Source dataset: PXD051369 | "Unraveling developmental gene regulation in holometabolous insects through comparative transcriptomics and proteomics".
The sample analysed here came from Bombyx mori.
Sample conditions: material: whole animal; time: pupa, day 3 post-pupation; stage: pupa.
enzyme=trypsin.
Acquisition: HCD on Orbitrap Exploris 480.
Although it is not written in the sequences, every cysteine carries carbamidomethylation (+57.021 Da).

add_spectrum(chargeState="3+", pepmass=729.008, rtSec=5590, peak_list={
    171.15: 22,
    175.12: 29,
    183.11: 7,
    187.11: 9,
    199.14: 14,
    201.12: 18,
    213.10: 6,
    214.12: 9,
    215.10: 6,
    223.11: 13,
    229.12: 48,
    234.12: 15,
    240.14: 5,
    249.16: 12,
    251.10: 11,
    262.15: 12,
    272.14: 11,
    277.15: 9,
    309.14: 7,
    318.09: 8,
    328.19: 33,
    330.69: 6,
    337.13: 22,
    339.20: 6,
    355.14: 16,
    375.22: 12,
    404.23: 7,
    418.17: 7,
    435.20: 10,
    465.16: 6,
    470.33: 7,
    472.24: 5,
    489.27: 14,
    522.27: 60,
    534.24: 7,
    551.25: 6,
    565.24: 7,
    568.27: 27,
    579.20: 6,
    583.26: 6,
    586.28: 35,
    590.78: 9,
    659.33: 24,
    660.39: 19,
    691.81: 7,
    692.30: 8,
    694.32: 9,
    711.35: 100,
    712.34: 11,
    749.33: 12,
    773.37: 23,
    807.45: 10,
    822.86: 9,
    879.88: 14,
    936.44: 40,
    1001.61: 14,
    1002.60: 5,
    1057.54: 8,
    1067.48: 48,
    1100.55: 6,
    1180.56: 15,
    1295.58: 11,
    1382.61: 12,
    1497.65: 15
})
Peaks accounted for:
- 522.27: y4
- 1067.48: y8
- 229.12: b2
- 936.44: y7
- 328.19: b3
- 175.12: y1
- 659.33: y5
- 773.37: y6
- 171.15: internal VV-28
- 201.12: a2
- 1497.65: y12
- 1180.56: y9
- 879.88: y14^2
- 199.14: internal VV
- 223.11: internal SY-28
- 1382.61: y11
- 749.33: y12^2
- 1295.58: y10
- 251.10: internal SY
- 590.78: y9^2
- 187.11: internal DV-28
- 822.86: y13^2
- 214.12: internal VN
- 318.09: internal DSD
- 534.24: y8^2
- 691.81: y11^2
- 465.16: internal FDSD
- 215.10: internal DV
Rank 1: LDVVNFDSDIMYNHPSYR
Match confidence: almost certain
Calculated monoisotopic mass: 2183.9946 Da | Intensity explained: 53% | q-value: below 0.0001 | Source protein: Carboxylic ester hydrolase (100169705, B3GEF6) | Protein positions: 389-406 | Organism: Bombyx mori